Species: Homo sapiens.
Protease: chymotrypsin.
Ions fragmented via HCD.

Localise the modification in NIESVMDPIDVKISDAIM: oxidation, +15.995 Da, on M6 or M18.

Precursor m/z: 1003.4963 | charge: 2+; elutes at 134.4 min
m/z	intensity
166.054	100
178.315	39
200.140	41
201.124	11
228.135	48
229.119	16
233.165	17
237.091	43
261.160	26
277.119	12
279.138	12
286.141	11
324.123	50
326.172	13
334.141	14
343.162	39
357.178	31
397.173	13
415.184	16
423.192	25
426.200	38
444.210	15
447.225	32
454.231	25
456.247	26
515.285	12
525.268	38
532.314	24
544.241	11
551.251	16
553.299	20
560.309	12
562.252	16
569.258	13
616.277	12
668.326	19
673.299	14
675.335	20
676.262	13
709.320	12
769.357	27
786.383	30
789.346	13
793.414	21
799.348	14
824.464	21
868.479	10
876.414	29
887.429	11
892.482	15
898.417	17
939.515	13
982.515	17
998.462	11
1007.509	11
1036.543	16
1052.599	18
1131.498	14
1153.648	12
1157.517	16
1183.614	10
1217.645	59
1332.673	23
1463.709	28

The ions y1 at 166.054, y11 at 1217.645 and y12 at 1332.673 fit M18 and not M6. The position is M18, as in NIESVMDPIDVKISDAIM[+15.9949].

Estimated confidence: 0.99
Ions assigned:
- y1, 166.054
- y11, 1217.645
- b2, 228.135
- a2, 200.140
- b4-H2O, 426.200
- b5-H2O, 525.268
- b3, 357.178
- y13, 1463.709
- y12, 1332.673
- y7, 793.414
- b4, 444.210
- y8, 892.482
- internal DPI, 326.172
- b7, 789.346
- y11-CH4SO, 1153.648
- y2, 279.138
- y9, 1007.509